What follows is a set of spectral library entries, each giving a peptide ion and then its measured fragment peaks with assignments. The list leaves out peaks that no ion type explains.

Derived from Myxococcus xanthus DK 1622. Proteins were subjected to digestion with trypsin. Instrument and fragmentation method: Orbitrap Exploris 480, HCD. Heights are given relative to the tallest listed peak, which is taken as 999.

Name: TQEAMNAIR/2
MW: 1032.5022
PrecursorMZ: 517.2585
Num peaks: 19
258.109 20 internal QE
288.202 33 y2
317.129 11 internal AMN
341.144 20 b3-H2O
342.130 27 b3-NH3
359.156 72 b3
359.241 43 y3
430.196 22 b4
456.254 20 y4-NH3
457.729 114 y8-H2O(2+)
473.283 135 y4
587.298 10 y5-NH3
604.324 199 y5
675.361 398 y6
786.397 48 y7-H2O
787.381 33 y7-NH3
804.403 999 y7
915.435 129 y8-NH3
932.463 29 y8
Match confidence: 99%

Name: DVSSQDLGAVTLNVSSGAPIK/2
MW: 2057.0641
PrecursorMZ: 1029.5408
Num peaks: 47
284.124 43 b3-H2O
285.122 38 internal SSQ-H2O
302.133 112 b3
303.130 87 internal SSQ
331.125 116 internal SQD
357.178 49 internal QDL
357.249 380 y3
371.156 67 b4-H2O
388.185 25 internal NVSS
389.167 24 b4
418.157 273 internal SSQD
428.286 45 y4
444.211 23 internal SQDL
485.312 60 y5
499.216 51 b5-H2O
517.229 60 b5
572.349 127 y6
614.240 64 b6-H2O
632.250 194 b6
659.383 300 y7
717.341 41 a7
727.326 76 b7-H2O
745.338 129 b7
758.433 89 y8
784.362 42 b8-H2O
785.343 25 b8-NH3
802.352 81 b8
855.378 77 b9-H2O
872.485 329 y9
954.458 41 b10-H2O
972.468 107 b10
985.568 275 y10
1021.018 24 p-NH3(2+)
1055.505 35 b11-H2O
1073.514 36 b11
1086.615 895 y11
1185.683 618 y12
1256.718 319 y13
1296.714 31 y14-NH3
1300.647 31 b13
1313.742 999 y14
1399.691 37 b14
1400.704 39 b14+i
1426.829 243 y15
1541.854 273 y16
1652.873 23 y17-NH3
1669.936 48 y17
Match confidence: 99%

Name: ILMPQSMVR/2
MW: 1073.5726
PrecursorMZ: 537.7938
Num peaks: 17
274.188 15 y2
301.660 13 y5-H2O(2+)
313.150 11 internal PQS
350.675 33 y6-NH3(2+)
358.217 12 b3
359.189 422 y6(2+)
405.230 11 y3
424.710 134 y7(2+)
472.252 15 y8-H2O(2+)
492.260 90 y4
603.297 18 y5-NH3
620.319 83 y5
699.355 12 y6-H2O
700.344 35 y6-NH3
717.372 999 y6
848.412 432 y7
961.496 94 y8
Match confidence: 99%

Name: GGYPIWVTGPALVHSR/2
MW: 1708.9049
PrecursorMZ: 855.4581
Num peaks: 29
262.152 54 y2
278.114 87 b3
339.205 28 internal GPAL
347.170 35 a4
375.164 161 b4
381.195 31 y3-H2O
397.223 206 internal PIW
399.212 106 y3
460.258 75 y9-H2O(2+)
469.265 37 y9(2+)
488.251 118 b5
496.295 82 internal PIWV
498.282 73 y4
597.342 33 internal PIWVT
611.839 154 y11(2+)
674.325 127 b6
716.906 323 y13(2+)
745.408 93 a7
773.400 122 b7
779.451 237 y7
836.478 471 y8
846.951 75 p-NH3(2+)
874.449 36 b8
919.498 48 y9-H2O
937.523 999 y9
1036.591 601 y10
1222.670 526 y11
1335.759 77 y12
1432.801 61 y13
Match confidence: 99%